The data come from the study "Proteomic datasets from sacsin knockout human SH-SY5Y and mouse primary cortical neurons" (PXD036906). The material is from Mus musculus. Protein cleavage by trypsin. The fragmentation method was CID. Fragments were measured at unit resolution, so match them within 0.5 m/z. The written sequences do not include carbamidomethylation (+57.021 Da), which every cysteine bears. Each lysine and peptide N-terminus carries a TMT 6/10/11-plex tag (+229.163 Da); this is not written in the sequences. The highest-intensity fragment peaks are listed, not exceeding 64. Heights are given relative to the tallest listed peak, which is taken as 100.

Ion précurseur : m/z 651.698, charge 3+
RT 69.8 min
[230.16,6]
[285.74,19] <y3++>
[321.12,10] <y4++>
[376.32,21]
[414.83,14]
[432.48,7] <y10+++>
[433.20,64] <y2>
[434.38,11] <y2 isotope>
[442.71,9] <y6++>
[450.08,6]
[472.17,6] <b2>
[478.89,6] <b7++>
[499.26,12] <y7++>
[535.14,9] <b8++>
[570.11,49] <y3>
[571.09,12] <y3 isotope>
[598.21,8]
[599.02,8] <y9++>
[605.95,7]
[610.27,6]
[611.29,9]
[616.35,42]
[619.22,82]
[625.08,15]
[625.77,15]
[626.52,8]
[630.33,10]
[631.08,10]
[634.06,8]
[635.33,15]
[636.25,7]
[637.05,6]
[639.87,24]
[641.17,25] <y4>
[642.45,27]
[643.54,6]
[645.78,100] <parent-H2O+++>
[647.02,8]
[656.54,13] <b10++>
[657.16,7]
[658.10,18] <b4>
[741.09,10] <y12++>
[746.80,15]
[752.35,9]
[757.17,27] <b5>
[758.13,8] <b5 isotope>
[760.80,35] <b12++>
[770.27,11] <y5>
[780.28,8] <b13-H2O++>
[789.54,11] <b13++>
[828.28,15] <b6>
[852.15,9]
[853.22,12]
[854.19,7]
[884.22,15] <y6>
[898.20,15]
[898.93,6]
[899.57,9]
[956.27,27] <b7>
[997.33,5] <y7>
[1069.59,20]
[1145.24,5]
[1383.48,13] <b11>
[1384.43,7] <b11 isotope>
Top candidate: LEGEVAQLNEAHGK [99%]
Molecular formula: C79[13C]8H143N21[15N]2O27 | Calculated monoisotopic mass: 1952.0733 Da | Intensity explained: 55% | Bond coverage: 11 of 13 | Species: Mus musculus